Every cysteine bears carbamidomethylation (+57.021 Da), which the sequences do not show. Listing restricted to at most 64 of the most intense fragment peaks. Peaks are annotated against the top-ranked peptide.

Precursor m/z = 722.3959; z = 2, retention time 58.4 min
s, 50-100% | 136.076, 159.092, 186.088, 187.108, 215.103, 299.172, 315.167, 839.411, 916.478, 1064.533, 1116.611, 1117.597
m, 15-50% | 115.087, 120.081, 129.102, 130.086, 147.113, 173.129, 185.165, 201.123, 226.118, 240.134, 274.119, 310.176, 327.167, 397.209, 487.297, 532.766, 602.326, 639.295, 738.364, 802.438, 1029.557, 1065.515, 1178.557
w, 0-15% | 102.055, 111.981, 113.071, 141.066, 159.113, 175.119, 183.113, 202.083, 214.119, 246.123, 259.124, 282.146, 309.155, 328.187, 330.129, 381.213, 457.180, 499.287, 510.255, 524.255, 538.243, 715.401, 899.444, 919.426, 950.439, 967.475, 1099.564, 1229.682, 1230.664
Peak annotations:
y1 +R	175.119
y4 +NVV	487.297
y5 +D	602.326
y6 +L	715.401
y7 +S	802.438
y8 +N	916.478
y9 +I	1029.557
y10 +S	1116.611
y11 +I	1229.682
b2 +DV	215.103
b3 +I	328.187
y8-NH3	899.444
y10-NH3	1099.564
b3-H2O	310.176
b4-H2O	397.209
a2	187.108
SIN internal	315.167
Proposed peptide: DVISINSLDNVVR
How sure: 0.99
Mods: none; Chemical formula: C61H106N18O22; Error: +3.0 ppm; Intensity explained: 37%; Bond coverage: 9 of 12; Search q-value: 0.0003; Protein match: Protein HflC (TPE_2039, S6A158); Residues whose order the peaks leave open: D1-V2, N10-V12
Probably co-isolated: NAILSWNSVNPQTVEEAYK (3+), giving y1 147.113, b2 186.088, b3 299.172, y3 381.213, b5 499.287, y4 510.255, y5 639.295, y6 738.364, y7 839.411, y8 967.475

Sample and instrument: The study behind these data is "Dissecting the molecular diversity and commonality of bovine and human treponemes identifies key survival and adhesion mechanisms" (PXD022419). Conditions of this sample: organism: Treponema pedis; material: cell pellet. The sample was digested using trypsin. The instrument was Q Exactive.